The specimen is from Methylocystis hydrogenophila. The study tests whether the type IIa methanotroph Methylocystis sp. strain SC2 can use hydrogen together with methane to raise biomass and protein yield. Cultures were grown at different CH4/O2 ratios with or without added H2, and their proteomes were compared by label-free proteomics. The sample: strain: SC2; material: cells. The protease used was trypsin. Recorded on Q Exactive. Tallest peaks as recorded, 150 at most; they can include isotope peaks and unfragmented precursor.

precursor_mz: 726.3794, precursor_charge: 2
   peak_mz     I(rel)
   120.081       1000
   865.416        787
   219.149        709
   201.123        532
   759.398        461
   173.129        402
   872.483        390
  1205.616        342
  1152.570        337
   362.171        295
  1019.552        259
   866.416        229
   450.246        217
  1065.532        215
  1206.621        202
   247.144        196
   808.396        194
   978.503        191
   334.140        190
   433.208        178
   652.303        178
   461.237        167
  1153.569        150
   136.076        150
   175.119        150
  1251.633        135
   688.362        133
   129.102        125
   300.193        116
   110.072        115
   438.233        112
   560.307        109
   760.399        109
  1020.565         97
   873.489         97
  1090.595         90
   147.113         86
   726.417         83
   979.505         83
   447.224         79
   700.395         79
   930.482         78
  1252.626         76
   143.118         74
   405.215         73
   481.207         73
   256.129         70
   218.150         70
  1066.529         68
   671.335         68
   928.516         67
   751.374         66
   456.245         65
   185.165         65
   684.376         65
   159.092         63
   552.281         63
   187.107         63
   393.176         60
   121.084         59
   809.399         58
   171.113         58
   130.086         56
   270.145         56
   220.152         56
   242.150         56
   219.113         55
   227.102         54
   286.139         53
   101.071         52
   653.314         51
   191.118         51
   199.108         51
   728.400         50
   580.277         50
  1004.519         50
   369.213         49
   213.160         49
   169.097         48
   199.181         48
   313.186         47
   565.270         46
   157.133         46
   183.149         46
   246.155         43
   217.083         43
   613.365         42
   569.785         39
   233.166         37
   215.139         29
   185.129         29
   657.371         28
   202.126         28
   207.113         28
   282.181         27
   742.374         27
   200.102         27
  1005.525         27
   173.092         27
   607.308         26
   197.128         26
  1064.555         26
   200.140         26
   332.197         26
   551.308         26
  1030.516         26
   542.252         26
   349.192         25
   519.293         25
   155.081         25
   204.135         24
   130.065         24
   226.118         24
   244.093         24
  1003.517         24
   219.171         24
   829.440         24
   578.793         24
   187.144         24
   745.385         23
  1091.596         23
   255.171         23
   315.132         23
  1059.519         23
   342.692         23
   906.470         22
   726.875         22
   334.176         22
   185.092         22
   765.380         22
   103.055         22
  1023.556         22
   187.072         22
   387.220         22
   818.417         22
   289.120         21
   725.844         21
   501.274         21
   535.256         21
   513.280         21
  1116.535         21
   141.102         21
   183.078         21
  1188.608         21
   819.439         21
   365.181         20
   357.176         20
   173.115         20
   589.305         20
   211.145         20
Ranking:
#1 SIVSSLGGVSN[Deamidated]GFAR (confidence 99%)
PTMs: deamidation on N11 | Molecular formula: C62H102N18O22 | Theoretical neutral mass: 1450.7416 Da | Matched intensity: 44% | Backbone bonds with an ion: 12 of 14 | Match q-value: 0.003 | Source protein: Formate--tetrahydrofolate ligase (fhs, A0ABX6EL56) | Neutral mass: 1450.744 Da | Residues the ladder does not order: S1-I2, G12-F13
Annotation: imm(F) (120.081), y9 (865.416), b2 (201.123), a2 (173.129), y12 (1152.570), y9 13C (866.416), y4 (450.246), y11 (1065.532), y8 (808.396), y10 (978.503), y9 2+ (433.208), y6 (652.303), y12 13C (1153.569), y1 (175.119), y13 (1251.633), b3 (300.193), y10 13C (979.505), y13 13C (1252.626), internal-LG-CO (143.118), y11 13C (1066.529), y7 (751.374), b5-H2O (456.245), internal-IV-CO (185.165), internal-VS (187.107), imm(F) 13C (121.084), y8 13C (809.399), internal-LG (171.113), internal-FA (219.113), internal-FA-CO (191.118), b4-H2O (369.213), internal-IV (213.160), internal-VS-H2O (169.097), y5 (565.270), y2 (246.155), b2 13C (202.126), b3-H2O (282.181), b4 (387.220)